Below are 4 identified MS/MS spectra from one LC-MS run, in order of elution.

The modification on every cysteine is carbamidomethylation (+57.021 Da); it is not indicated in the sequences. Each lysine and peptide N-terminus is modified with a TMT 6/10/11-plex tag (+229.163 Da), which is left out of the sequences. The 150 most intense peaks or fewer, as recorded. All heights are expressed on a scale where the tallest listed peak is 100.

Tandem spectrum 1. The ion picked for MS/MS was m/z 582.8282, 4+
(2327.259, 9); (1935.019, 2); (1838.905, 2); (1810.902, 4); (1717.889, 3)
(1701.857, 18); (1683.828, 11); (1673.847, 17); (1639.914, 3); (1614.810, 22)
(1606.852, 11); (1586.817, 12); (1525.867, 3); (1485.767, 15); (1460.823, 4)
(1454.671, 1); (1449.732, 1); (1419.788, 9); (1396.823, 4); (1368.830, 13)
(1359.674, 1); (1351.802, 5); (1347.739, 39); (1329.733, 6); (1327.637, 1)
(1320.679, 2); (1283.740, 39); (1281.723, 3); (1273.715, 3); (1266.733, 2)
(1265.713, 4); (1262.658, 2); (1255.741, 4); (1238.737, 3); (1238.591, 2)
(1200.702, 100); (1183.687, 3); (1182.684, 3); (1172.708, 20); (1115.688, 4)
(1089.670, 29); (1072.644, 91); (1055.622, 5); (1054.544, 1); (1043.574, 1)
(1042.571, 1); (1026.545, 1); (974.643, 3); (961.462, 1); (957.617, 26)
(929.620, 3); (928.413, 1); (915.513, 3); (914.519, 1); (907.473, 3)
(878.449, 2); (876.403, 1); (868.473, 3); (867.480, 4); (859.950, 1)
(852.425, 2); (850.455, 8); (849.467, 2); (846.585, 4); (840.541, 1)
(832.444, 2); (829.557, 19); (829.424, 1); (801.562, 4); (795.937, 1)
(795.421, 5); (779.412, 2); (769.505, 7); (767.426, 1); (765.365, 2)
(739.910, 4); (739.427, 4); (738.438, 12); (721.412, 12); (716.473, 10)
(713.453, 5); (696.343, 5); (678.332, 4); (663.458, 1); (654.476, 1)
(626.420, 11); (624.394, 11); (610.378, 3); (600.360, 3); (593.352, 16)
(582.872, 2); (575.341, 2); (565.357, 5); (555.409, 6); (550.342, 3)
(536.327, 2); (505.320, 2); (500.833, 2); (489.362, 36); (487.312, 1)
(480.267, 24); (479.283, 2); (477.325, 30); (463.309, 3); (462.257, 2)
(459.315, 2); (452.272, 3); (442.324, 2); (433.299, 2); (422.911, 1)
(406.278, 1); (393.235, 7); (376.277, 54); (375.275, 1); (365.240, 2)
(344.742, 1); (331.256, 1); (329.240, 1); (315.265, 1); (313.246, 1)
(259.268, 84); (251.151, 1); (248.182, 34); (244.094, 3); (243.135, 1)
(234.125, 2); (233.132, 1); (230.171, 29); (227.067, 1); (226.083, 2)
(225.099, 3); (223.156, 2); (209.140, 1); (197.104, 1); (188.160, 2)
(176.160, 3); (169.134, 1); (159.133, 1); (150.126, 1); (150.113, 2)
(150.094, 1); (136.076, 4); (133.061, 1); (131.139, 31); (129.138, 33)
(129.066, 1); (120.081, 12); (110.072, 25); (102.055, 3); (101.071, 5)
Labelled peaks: 1200.702 [b6]; 1072.644 [b5]; 376.277 [y1]; 1283.740 [b7-CH4SO]; 1347.739 [b7]; 129.138 [tag reporter]; 131.139 [tag reporter]; 477.325 [y2]; 230.171 [intact tag]; 957.617 [b4]; 1172.708 [a6]; 829.557 [b3]; 738.438 [y4]; 721.412 [y4-NH3]; 120.081 [imm(F)]; 624.394 [y3]; 716.473 [b2]; 850.455 [y5-NH3]; 1329.733 [b7-H2O]; 1055.622 [b5-NH3]; 101.071 [imm(Q)]; 867.480 [y5]; 1396.823 [b8-CH4SO]; 801.562 [a3]; 1460.823 [b8]; 1182.684 [b6-H2O]; 1525.867 [b9-CH4SO]; 1183.687 [b6-H2O 13C]; 1639.914 [b10-CH4SO]; 102.055 [imm(E)]; 929.620 [a4]; 244.094 [QD internal]; 849.467 [y5-H2O]; 459.315 [y2-H2O]; 406.278 [b3-H2O²⁺]; 243.135 [EI internal]
Best match: KEIQDQM(+15.99)IENFTK via the M+1 peak, 0.99
Formula: C94[13C]12H174N21[15N]3O31S
Calculated mass: 2326.2811 Da
Cleavages seen: 11 of 12
Protein's organism: Bacillus subtilis
Neutral mass: 2327.284 Da (M+1 peak)

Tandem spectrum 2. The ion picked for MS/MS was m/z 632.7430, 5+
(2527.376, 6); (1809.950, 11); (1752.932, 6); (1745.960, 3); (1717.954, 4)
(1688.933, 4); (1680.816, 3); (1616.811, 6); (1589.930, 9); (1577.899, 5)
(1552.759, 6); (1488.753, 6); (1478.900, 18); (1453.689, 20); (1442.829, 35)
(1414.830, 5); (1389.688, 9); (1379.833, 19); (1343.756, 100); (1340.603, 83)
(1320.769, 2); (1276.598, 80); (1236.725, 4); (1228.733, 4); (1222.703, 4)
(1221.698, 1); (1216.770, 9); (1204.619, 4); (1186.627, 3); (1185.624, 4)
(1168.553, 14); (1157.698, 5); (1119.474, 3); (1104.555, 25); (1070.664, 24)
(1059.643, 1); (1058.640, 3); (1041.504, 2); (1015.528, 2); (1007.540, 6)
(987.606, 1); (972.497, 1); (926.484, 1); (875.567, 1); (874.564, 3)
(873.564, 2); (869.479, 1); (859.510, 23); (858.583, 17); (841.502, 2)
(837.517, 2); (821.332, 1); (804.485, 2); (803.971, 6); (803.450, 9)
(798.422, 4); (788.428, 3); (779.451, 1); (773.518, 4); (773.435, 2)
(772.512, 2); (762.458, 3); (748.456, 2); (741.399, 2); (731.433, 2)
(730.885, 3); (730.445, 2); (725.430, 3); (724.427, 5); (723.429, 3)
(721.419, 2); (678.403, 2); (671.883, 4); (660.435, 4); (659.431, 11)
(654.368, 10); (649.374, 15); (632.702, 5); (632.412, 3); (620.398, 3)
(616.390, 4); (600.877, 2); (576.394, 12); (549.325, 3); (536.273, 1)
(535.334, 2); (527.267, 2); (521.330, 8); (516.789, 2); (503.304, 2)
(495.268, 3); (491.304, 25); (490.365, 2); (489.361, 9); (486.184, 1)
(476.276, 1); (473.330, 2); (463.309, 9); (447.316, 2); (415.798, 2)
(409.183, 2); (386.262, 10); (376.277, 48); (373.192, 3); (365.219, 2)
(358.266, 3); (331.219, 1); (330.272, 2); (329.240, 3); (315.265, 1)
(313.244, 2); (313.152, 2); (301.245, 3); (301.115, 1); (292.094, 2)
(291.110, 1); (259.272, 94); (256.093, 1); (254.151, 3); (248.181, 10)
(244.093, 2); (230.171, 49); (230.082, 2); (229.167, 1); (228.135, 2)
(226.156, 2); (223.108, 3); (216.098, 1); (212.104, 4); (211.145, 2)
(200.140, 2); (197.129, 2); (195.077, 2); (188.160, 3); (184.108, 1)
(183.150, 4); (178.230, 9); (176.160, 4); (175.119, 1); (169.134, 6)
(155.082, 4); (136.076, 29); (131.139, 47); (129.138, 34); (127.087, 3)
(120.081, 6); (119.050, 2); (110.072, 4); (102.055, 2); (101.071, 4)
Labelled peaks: 1340.603 [b9]; 1276.598 [b9-CH4SO]; 230.171 [intact tag]; 376.277 [y1]; 131.139 [tag reporter]; 129.138 [tag reporter]; 136.076 [imm(Y)]; 1104.555 [b7-CH4SO]; 859.510 [y6]; 1453.689 [b10]; 1379.833 [y8]; 1478.900 [y9]; 649.374 [y4]; 1168.553 [b7]; 1389.688 [b10-CH4SO]; 463.309 [y2]; 1589.930 [y10-NH3]; 1216.770 [y7]; 1552.759 [b11]; 1488.753 [b11-CH4SO]; 1616.811 [b12-CH4SO]; 101.071 [imm(Q)]; 358.266 [y1-H2O]; 1680.816 [b12]; 620.398 [VYK internal]; 762.458 [y5]; 841.502 [y6-H2O]; 748.456 [QVYK internal]; 102.055 [imm(E)]; 527.267 [b6²⁺]; 476.276 [b2]
Best match: M(+15.99)VYREEN(+0.98)GDIVQVYKPIGESK via the M+1 peak, 0.85
Formula: C132[13C]12H231N30[15N]3O43S
Calculated mass: 3157.6938 Da
Cleavages seen: 14 of 20
Protein's organism: Bacillus subtilis
Neutral mass: 3158.679 Da (M+1 peak)

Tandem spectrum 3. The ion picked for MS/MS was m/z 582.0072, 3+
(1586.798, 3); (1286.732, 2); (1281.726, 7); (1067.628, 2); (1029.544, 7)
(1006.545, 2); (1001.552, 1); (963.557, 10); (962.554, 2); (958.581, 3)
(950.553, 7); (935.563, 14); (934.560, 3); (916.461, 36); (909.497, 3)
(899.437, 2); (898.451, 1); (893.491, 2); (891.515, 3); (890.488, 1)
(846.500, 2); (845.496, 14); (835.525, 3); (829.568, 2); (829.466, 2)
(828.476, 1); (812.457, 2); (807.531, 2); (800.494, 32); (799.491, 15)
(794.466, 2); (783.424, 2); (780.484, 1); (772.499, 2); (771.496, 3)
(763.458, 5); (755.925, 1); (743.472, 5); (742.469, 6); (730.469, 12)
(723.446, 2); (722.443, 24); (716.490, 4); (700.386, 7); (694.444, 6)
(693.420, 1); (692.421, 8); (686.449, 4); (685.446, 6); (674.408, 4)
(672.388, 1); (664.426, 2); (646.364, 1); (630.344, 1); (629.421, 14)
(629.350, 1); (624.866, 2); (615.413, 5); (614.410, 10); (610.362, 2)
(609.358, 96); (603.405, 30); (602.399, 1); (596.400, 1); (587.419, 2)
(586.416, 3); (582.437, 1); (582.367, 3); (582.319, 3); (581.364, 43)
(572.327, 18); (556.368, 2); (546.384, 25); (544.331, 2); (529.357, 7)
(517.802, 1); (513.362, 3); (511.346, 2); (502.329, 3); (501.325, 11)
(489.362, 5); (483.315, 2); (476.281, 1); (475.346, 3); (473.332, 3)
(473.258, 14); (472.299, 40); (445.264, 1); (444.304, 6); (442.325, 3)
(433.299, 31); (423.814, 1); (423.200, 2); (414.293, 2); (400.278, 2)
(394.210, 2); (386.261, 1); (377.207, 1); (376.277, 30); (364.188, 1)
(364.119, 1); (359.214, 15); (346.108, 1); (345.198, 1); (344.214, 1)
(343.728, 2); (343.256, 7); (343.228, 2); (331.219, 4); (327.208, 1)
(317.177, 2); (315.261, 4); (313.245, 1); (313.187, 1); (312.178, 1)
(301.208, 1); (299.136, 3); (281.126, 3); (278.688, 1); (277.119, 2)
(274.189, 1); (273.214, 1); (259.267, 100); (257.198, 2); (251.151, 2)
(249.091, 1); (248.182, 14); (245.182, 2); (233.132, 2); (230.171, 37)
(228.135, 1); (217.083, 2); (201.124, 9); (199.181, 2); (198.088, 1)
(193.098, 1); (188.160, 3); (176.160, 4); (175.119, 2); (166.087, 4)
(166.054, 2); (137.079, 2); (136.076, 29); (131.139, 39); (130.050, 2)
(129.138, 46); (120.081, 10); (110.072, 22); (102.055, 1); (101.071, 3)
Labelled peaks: 609.358 [b3]; 129.138 [tag reporter]; 472.299 [b2]; 131.139 [tag reporter]; 230.171 [intact tag]; 433.299 [y2]; 376.277 [y1]; 546.384 [y3]; 722.443 [b4]; 110.072 [imm(H)]; 359.214 [b1]; 629.421 [y4-CH4SO]; 845.496 [y6-CH4SO]; 730.469 [y5-CH4SO]; 529.357 [y3-NH3]; 950.553 [b6]; 694.444 [a4]; 444.304 [a2]; 331.219 [a1]; 835.525 [b5]; 958.581 [y7-CH4SO]; 909.497 [y6]; 846.500 [y6-CH4SO 13C]; 794.466 [y5]; 610.362 [b3 13C]; 723.446 [b4 13C]; 807.531 [a5]; 102.055 [imm(E)]; 346.108 [N(+0.98)TM(+15.99)-H2O internal]; 364.119 [N(+0.98)TM(+15.99) internal]
Best match: ELHLLN(+0.98)TM(+15.99)LGK, 0.90
Formula: C72[13C]8H136N16[15N]2O22S
Calculated mass: 1743.0006 Da
Cleavages seen: 9 of 10
Protein's organism: Bacillus subtilis
Neutral mass: 1743.000 Da

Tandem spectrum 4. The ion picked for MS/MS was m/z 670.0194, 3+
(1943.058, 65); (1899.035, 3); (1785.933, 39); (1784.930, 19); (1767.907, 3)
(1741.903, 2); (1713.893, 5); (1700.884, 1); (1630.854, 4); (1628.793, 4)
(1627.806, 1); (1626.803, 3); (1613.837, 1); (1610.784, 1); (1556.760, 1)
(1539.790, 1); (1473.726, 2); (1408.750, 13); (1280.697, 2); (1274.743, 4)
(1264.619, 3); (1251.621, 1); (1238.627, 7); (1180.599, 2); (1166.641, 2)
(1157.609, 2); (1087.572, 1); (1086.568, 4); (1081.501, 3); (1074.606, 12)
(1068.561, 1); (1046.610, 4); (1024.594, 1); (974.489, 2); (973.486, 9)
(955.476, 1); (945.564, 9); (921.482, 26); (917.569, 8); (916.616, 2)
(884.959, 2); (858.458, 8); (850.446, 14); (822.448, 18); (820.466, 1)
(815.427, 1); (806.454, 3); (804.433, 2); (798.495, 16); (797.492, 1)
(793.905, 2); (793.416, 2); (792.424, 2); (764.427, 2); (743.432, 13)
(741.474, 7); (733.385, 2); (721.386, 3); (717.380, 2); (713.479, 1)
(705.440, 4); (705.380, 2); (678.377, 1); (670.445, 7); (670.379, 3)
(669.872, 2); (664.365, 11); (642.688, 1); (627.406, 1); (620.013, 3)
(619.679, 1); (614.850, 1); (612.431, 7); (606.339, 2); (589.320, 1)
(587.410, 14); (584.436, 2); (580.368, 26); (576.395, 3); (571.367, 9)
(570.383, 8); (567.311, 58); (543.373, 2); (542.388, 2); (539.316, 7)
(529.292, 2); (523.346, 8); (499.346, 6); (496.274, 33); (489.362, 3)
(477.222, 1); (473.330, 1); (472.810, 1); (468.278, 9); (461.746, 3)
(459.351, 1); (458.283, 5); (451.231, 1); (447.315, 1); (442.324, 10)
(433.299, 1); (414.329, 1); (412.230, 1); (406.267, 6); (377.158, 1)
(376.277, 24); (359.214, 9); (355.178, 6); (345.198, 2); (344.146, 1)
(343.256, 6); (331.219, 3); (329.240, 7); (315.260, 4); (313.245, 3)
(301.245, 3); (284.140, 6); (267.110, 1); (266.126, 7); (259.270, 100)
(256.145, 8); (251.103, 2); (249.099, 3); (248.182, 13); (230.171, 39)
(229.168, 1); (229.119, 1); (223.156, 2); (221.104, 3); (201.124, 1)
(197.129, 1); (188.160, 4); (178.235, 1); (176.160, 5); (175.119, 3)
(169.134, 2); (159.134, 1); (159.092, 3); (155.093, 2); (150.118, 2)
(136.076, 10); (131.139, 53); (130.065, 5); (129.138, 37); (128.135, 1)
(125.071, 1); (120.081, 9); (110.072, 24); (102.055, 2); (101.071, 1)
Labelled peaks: 567.311 [b3]; 131.139 [tag reporter]; 230.171 [intact tag]; 129.138 [tag reporter]; 496.274 [b2]; 580.368 [y3]; 921.482 [b6]; 376.277 [y1]; 110.072 [imm(H)]; 822.448 [a5]; 850.446 [b5]; 743.432 [y4]; 664.365 [b4]; 136.076 [imm(Y)]; 973.486 [y6]; 120.081 [imm(F)]; 359.214 [b1]; 468.278 [a2]; 858.458 [y5]; 523.346 [y2]; 539.316 [a3]; 355.178 [APW internal]; 1086.568 [y7]; 1264.619 [b9]; 331.219 [a1]; 159.092 [imm(W)]; 1157.609 [y8]; 102.055 [imm(E)]; 974.489 [y6 13C]; 955.476 [y6-H2O]; 344.146 [LDD internal]; 1087.572 [y7 13C]; 128.135 [tag reporter]; 1068.561 [y7-H2O]
Best match: EHAPWALDDYGFK via the M+1 peak, 0.99
Formula: C89[13C]8H137N19[15N]2O25
Calculated mass: 2006.0304 Da
Cleavages seen: 12 of 12
Protein's organism: Bacillus subtilis
Neutral mass: 2007.036 Da (M+1 peak)

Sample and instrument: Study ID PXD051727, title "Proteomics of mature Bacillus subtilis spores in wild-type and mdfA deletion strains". Species sampled: Bacillus subtilis PY79. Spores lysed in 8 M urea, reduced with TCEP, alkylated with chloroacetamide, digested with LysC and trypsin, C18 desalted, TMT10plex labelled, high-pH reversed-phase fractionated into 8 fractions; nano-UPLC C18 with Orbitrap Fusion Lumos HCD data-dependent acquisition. Sample conditions: strain: PY79; material: mature spores; extract: high pH reversed-phase peptide fraction; fraction: 4. The peptides result from digestion with trypsin.